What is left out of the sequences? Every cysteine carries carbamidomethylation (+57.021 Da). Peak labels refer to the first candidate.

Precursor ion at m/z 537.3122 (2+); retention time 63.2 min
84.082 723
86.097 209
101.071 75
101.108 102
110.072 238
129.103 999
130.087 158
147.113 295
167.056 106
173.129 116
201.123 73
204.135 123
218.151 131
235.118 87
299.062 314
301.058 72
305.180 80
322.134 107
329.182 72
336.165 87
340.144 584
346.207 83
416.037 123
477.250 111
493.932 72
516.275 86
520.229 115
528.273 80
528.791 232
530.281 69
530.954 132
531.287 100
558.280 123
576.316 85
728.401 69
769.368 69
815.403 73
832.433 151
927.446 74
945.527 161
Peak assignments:
147.113  y1+ +K
218.151  y2+ +A
346.207  y3+ +Q
477.250  y4+ +M
576.316  y5+ +V
832.433  y7+ +QQ
945.527  y8+ +L
728.401  b6+
129.103  y1-H2O+
130.087  y1-NH3+
201.123  y2-NH3+
329.182  y3-NH3+
815.403  y7-NH3+
101.108  a1+
528.791  precursor-NH3++
84.082  imm(K-NH3)
86.097  imm(L/I)
101.071  imm(Q)
Putative IDs:
1. KLQQVMQAK (confidence 99%)
Modifications: none
Chemical formula: C46H84N14O13S
Precursor error: +3.3 ppm
Backbone bonds with an ion: 7 of 8
Species: Homo sapiens
Measured neutral mass: 1072.610 Da

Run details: Sample species: Homo sapiens. The experiment used HCD for fragmentation.